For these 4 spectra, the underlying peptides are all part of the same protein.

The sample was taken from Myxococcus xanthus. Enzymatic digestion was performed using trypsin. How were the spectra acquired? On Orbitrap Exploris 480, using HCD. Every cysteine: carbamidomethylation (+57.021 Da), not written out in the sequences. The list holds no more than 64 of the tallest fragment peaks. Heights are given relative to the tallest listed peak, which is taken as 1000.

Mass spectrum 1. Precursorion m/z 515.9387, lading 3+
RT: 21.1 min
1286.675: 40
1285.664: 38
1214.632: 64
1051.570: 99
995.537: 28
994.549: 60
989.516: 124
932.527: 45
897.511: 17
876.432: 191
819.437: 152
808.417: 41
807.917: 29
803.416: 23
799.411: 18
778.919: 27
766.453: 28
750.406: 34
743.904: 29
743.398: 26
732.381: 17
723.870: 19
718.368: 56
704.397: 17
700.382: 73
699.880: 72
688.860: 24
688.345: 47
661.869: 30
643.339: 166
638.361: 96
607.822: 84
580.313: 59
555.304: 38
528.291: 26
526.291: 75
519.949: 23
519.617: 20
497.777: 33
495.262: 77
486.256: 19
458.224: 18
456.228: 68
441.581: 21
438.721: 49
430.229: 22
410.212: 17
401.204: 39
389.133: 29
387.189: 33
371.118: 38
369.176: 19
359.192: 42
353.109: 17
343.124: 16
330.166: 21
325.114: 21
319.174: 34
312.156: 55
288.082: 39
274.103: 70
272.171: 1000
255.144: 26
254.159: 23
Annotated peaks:
y3 +SGR	319.174
y4 +H	456.228
y5 +V	555.304
y6 +Y	718.368
y7²⁺ +T	410.212
y8 +G	876.432
y8²⁺	438.721
y9 +I	989.516
y9²⁺	495.262
y11²⁺ +GI	580.313
y12³⁺ +E	430.229
y13²⁺ +S	688.345
y14²⁺ +A	723.870
b4	387.189
y7-H2O²⁺	401.204
y9-H2O²⁺	486.256
b4-H2O	369.176
a4	359.192
int(SEG)	274.103
Possible sequences:
1. VASEGIIGTYVHSGR [secure, 99%]

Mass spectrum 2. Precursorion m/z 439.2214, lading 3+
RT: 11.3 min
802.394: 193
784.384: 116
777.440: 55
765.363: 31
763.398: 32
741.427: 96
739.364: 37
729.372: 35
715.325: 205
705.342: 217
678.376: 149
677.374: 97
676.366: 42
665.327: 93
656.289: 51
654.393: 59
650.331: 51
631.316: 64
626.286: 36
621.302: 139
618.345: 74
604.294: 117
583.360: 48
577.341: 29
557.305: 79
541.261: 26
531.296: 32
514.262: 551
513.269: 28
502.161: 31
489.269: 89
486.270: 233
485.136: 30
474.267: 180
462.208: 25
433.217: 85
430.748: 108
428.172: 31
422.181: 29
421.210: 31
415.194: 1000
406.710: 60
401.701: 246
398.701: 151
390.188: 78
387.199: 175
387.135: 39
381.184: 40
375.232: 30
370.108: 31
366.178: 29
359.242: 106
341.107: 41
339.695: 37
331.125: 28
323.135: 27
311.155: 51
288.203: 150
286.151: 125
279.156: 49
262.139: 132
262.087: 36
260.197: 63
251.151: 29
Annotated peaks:
y2 +DK	262.139
y4 +NL	489.269
y5 +D	604.294
y6 +T	705.342
y7 +P	802.394
y7²⁺	401.701
b2 +RE	286.151
b3 +E	415.194
b4 +V	514.262
y7-H2O	784.384
a3	387.199
a4	486.270
parent-H2O³⁺	433.217
int(TDN)	331.125
int(PTDNL)	541.261
int(PTDNLD)	656.289
Possible sequences:
1. REEVPTDNLDK [secure, 99%]

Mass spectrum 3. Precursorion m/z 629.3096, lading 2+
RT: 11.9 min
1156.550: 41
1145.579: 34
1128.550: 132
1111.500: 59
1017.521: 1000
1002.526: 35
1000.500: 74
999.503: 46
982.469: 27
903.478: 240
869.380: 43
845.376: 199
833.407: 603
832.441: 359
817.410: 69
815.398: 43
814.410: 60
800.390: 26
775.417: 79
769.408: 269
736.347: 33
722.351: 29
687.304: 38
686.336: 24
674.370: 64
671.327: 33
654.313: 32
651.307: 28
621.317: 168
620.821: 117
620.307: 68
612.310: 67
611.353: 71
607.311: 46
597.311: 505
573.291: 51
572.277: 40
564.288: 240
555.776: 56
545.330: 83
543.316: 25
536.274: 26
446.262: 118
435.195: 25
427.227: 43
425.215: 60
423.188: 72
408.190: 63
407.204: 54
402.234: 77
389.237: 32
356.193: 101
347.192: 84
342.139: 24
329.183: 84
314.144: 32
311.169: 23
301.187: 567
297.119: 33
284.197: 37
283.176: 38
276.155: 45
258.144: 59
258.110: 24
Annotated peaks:
y2 +EK	276.155
y3 +L	389.237
y4 +M[+15.9949]	536.274
y5 +A	607.311
y6 +E	736.347
y7 +P	833.407
b3 +[-17.0265]-QQG	297.119
b4 +K	425.215
b6 +PE	651.307
b7 +A	722.351
b8 +M[+15.9949]	869.380
b8²⁺	435.195
b9 +L	982.469
b10 +E	1111.500
y2-H2O	258.144
y5-CH4SO	543.316
y7-CH4SO	769.408
y7-H2O	815.398
y9-H2O	1000.500
b4-H2O	407.204
b4-NH3	408.190
parent-CH4SO²⁺	597.311
parent-H2O²⁺	620.307
int(GKP)	283.176
int(PEAM[+15.9949]LE)	687.304
Possible sequences:
1. [-17.0265]-QQGKPEAM[+15.9949]LEK [secure, 99%]

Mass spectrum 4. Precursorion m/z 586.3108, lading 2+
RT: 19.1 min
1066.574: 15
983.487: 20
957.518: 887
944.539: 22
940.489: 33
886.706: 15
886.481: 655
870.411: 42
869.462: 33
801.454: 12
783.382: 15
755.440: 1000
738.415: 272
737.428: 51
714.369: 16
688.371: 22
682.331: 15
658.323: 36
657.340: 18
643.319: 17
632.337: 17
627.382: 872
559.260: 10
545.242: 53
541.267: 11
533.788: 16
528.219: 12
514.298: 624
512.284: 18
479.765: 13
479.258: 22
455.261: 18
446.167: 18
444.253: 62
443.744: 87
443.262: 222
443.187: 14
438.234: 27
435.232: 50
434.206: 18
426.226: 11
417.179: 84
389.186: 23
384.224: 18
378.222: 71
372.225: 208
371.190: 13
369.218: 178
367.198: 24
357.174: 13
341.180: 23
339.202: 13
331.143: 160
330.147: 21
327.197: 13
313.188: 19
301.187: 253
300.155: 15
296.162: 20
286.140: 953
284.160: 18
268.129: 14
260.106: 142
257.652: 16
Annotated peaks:
y3 +GPK	301.187
y4 +A	372.225
y5 +A	443.262
y6 +A	514.298
y6²⁺	257.652
y7 +I	627.382
y8 +Q	755.440
y8²⁺	378.222
y9 +M	886.481
y9²⁺	443.744
y10 +A	957.518
y10²⁺	479.258
b3 +DVA	286.140
b4 +M	417.179
b5 +Q	545.242
b6 +I	658.323
y3-NH3	284.160
y8-NH3	738.415
y9-NH3	869.462
y9-NH3²⁺	435.232
y10-NH3	940.489
b3-H2O	268.129
a4	389.186
int(MQ)	260.106
int(QIA)	313.188
int(AMQ)	331.143
int(QIAA)	384.224
Possible sequences:
1. DVAMQIAAAGPK [secure, 99%]

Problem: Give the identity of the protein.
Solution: Elongation factor Ts (tsf, Q1D1I0).

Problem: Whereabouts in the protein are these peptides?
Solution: VASEGIIGTYVHSGR (56-70), DVAMQIAAAGPK (96-107), REEVPTDNLDK (111-121), QQGKPEAMLEK (132-142).

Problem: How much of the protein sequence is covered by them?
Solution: 49/217 residues (23%).